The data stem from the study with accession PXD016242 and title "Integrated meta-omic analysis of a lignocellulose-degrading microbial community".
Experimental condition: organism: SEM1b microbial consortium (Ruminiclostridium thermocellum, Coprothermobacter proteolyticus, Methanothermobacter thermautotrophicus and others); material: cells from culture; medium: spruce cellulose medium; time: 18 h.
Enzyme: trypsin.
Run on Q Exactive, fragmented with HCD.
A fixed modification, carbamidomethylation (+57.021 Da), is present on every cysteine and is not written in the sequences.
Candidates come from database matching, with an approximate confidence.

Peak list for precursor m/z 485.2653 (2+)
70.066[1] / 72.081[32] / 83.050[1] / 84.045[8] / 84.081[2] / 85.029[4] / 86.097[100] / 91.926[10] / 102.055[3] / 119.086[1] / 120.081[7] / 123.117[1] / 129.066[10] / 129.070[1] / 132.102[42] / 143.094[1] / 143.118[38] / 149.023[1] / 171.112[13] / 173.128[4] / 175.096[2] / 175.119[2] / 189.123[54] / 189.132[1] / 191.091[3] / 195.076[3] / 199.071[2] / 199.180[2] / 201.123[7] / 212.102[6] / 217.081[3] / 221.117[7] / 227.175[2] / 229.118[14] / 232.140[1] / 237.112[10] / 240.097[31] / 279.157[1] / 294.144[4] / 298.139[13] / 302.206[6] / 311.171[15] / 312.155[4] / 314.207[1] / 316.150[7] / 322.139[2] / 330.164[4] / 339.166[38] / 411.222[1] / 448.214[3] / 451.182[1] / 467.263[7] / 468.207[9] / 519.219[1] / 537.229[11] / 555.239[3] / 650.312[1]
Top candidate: [-17.0265]-QQVESILGL (firm)
Chemical formula: C43H72N10O15 | Calculated mass: 968.5179 Da | Error: -1.9 ppm | Matched intensity: 78% | Protein: Threonine synthase (Cthe_1381, A3DF84) | Position in protein: 491-499 | Order not shown by the fragments: Q1-Q2
Labelled peaks: 86.10 is immonium L/I; 189.12 is y2; 132.10 is y1; 339.17 is b3; 72.08 is immonium V; 240.10 is b2; 311.17 is a3; 229.12 is internal VE; 171.11 is y2-H2O; 298.14 is internal VES-H2O; 537.23 is b5-H2O; 468.21 is b4; 84.05 is a1; 201.12 is internal SI; 316.15 is internal VES; 302.21 is y3; 212.10 is a2; 312.16 is internal ESI-H2O; 330.16 is internal ESI; 173.13 is internal SI-CO; 555.24 is b5; 102.06 is immonium E; 217.08 is internal ES; 322.14 is b3-NH3; 227.18 is internal IL; 199.18 is internal IL-CO; 199.07 is internal ES-H2O; 650.31 is b6-H2O; 451.18 is b4-NH3; 314.21 is internal SIL